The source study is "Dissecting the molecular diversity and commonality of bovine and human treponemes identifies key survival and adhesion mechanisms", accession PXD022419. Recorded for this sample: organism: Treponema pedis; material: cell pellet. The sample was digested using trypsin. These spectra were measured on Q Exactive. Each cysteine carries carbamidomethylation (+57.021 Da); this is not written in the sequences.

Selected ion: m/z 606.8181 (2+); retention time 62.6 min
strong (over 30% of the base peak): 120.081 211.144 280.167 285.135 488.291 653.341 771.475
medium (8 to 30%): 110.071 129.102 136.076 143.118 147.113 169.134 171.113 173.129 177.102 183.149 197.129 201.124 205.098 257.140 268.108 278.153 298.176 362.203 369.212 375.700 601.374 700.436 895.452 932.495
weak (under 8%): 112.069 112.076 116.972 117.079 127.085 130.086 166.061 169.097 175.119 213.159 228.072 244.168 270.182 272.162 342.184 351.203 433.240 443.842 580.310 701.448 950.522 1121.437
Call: FGLSDLFASQK
Confidence: 99%
Other contenders: none
Mods: none
Chemical formula: C56H85N13O17
Monoisotopic mass: 1211.6186 Da
Explained intensity: 23%
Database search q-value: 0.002
Stretches of unproven order: F1-G2, S4-L6, S9-Q10
Fragment assignments: {"120.081": "F immonium", "129.102": "y1-H2O", "147.113": "y1", "362.203": "y3", "895.452": "y8", "177.102": "a2", "205.098": "b2", "580.310": "y5", "433.240": "y4", "130.086": "y1-NH3"}